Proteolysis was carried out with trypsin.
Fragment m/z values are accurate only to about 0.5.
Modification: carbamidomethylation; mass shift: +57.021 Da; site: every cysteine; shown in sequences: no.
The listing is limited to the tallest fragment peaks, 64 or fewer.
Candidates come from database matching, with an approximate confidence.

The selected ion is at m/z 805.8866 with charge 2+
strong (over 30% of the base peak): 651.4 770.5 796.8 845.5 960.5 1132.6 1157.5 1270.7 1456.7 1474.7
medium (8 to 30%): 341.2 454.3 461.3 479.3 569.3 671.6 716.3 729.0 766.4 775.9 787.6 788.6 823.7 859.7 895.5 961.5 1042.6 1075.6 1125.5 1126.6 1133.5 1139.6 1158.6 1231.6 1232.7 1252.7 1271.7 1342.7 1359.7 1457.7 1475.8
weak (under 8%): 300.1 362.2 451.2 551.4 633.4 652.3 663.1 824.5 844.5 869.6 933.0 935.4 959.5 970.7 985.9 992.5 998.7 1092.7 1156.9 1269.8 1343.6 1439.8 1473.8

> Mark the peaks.
| m/z | ion |
|---|---|
| 341.2 | y2+ |
| 454.3 | y3+ |
| 569.3 | y4+ |
| 716.3 | y5+ |
| 845.5 | y6+ |
| 960.5 | y7+ |
| 1075.6 | y8+ |
| 1132.6 | y9+ |
| 1231.6 | y10+ |
| 1359.7 | y11+ |
| 1474.7 | y12+ |
| 479.3 | b4+ |
| 651.4 | b6+ |
| 766.4 | b7+ |
| 895.5 | b8+ |
| 1042.6 | b9+ |
| 1157.5 | b10+ |
| 1270.7 | b11+ |
| 1456.7 | b12+ |
| 551.4 | y4-H2O+ |
| 1342.7 | y11-NH3+ |
| 671.6 | y11-H2O++ |
| 362.2 | b3-H2O+ |
| 461.3 | b4-H2O+ |
| 633.4 | b6-H2O+ |
| 1139.6 | b10-H2O+ |
| 1252.7 | b11-H2O+ |
| 451.2 | a4+ |
| 729.0 | b12++ or y12-H2O++ |
| 796.8 | precursor-H2O++ |
| 652.3 | b6+ 13C |
| 961.5 | y7+ 13C |
| 1133.5 | y9+ 13C |
| 1158.6 | b10+ 13C |
| 1232.7 | y10+ 13C |
| 1271.7 | b11+ 13C |
| 1343.6 | y11-NH3+ 13C |
| 1457.7 | b12+ 13C |
| 1475.8 | y12+ 13C |

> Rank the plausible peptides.
K(+8.01)DQVGDDEFDLWK(+8.01), probability 99%

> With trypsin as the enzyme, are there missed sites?
No site was missed.

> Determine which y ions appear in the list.
y2, y3, y4, y5, y6, y7, y8, y9, y10, y11 and y12.

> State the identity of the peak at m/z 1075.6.
The m/z 1075.6 peak is y8+, meaning the last 8 residues (DDEFDLWK), charge 1+.

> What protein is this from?
Lysine--tRNA ligase (lysS, Q53638), residues 94 to 106; it is shared, with other genes numbering 2.